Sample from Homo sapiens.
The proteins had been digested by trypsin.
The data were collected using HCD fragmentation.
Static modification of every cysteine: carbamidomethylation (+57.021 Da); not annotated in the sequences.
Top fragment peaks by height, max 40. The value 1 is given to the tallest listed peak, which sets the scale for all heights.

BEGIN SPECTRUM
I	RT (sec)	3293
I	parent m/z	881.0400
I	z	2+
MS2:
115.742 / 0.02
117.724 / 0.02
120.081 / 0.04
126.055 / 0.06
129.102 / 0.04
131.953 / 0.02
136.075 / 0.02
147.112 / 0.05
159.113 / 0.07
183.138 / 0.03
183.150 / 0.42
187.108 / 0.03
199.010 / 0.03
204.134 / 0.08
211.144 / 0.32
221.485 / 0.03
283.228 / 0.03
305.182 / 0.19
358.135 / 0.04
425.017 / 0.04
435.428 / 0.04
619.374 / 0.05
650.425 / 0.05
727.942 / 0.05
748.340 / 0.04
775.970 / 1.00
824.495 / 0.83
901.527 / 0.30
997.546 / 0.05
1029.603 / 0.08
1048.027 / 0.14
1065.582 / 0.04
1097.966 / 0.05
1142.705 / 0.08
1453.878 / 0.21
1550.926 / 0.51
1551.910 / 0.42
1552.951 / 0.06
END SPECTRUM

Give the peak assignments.
y1-H2O+ (129.10) | y1+ (147.11) | a2+ (183.15) | y2-NH3+ (187.11) | y2+ (204.13) | b2+ (211.14) | y3+ (305.18) | b6+ (619.37) | internal PPTILK (650.43) | y14++ (775.97) | y15++ (824.50) | y8+ (901.53) | y9+ (1029.60) | y10+ (1142.71) | y13+ (1453.88) | y14+ (1550.93)

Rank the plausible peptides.
LPPPTILKPVTLWTGK
Conf.: 0.99

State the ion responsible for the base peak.
m/z 775.970 is y14++: the last 14 residues (PPTILKPVTLWTGK), charge 2+.

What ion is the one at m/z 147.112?
That peak, m/z 147.112, is y1+: the last residue (K), charge 1+.

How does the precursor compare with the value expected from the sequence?
We calculate m/z 881.0373, so the error is +3.1 ppm.

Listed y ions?
y1, y2, y3, y8, y9, y10, y13, y14 and y15.